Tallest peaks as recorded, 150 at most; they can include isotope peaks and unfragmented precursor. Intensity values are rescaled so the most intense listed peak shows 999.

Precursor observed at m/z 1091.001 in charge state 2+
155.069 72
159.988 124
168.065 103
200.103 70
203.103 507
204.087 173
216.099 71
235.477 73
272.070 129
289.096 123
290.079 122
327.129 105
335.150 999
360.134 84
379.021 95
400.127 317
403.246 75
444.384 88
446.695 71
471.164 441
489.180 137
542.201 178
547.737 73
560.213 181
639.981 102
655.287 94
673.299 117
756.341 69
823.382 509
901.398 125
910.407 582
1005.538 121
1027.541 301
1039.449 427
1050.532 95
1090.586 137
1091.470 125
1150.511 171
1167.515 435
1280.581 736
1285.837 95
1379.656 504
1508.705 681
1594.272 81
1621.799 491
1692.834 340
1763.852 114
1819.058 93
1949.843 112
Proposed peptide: EC[+57.0215]QAALEVLQESPLYDC[+57.0215]R
Match confidence: high
Other possibilities: none
PTMs: carbamidomethylation on C2 and carbamidomethylation on C17
Calculated mass: 2179.9878 Da
Share of listed intensity explained: 72%
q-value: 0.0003
Taxon: Homo sapiens
Measured neutral mass: 2179.987 Da
Residues the ladder does not order: E1-C2, P13-D16, C17-R18
Annotation: QA internal = 200.103 | b2-H2O = 272.070 | C[+57.0215]Q internal = 289.096 | b2 = 290.079 | y2 = 335.150 | C[+57.0215]QA internal = 360.134 | b3-H2O = 400.127 | b4-H2O = 471.164 | b4 = 489.180 | b5-H2O = 542.201 | b5 = 560.213 | b6-H2O = 655.287 | b6 = 673.299 | y6 = 823.382 | b8 = 901.398 | y7 = 910.407 | y8 = 1039.449 | y9 = 1167.515 | y10 = 1280.581 | y11 = 1379.656 | y12 = 1508.705 | y13 = 1621.799 | y14 = 1692.834 | y15 = 1763.852

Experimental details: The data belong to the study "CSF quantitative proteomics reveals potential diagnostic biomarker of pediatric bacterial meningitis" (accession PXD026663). Sample species: Homo sapiens. Recorded for this sample: material: cerebrospinal fluid. Enzyme used for proteolysis: trypsin. Which instrument? Q Exactive. Processing: isotope clusters collapsed and converted to charge 1; other peaks left as measured.